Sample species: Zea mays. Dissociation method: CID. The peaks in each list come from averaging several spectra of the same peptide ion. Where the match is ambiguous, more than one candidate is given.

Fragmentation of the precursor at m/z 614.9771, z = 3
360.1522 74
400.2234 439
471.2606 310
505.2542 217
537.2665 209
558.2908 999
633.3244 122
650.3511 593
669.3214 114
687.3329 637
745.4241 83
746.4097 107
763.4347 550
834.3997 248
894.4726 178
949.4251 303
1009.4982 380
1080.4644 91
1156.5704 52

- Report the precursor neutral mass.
  It is 1841.909 Da, since (m/z − 1.00728) × 3 gives that value.

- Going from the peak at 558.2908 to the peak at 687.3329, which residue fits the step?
  Gap: 129.0421 | Match: glutamate (E) | Residue mass: 129.0426

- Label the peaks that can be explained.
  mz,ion
400.22,y4
471.26,y5
558.29,y6
687.33,y7
834.40,y8
949.43,y9
1080.46,y10
537.27,b5
650.35,b6
763.43,b7
894.47,b8
1009.50,b9
505.25,b9(2+)
1156.57,b10
669.32,y7-H2O
633.32,b6-NH3
745.42,b7-H2O
746.41,b7-NH3
360.15,internal-LMD

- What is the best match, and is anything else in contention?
  QSHLAILMDFESAGPAR
Conf.: 0.99

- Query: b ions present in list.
  b5, b6, b7, b8, b9 and b10.

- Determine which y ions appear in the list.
  y4, y5, y6, y7, y8, y9 and y10.